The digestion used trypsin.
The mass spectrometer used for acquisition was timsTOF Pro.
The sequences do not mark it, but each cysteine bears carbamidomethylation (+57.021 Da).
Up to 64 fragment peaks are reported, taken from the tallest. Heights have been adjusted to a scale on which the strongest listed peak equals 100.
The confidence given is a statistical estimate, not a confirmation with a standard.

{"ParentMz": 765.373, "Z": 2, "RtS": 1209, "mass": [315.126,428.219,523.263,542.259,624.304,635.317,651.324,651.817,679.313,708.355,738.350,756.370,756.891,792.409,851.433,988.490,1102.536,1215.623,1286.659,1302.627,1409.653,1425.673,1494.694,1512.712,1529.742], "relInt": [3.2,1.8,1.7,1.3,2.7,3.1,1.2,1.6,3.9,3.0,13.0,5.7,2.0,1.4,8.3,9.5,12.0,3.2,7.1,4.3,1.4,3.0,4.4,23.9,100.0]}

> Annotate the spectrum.
523.263 (y4), 624.304 (y5 +T), 738.350 (y6 +N), 851.433 (y7 +I), 988.490 (y8 +H), 1102.536 (y9 +N), 1215.623 (y10 +I), 1286.659 (y11 +A), 708.355 (y12++ +E), 315.126 (b3 +NEA), 428.219 (b4 +I), 542.259 (b5 +N), 679.313 (b6 +H), 792.409 (b7 +I), 635.317 (y11-NH3++), 651.324 (a6), 756.370 (precursor-H2O++), 1529.742 (precursor)

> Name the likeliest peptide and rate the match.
{"NEAINHINTGYQR": "99%"}

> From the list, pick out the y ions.
y4, y5, y6, y7, y8, y9, y10, y11 and y12.

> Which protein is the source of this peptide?
Complement C3 (LOC113049641, A0A6P6K6U1, Carassius auratus), residues 1027 to 1039; number of other genes with the same peptide: 2.

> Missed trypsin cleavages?
None were missed.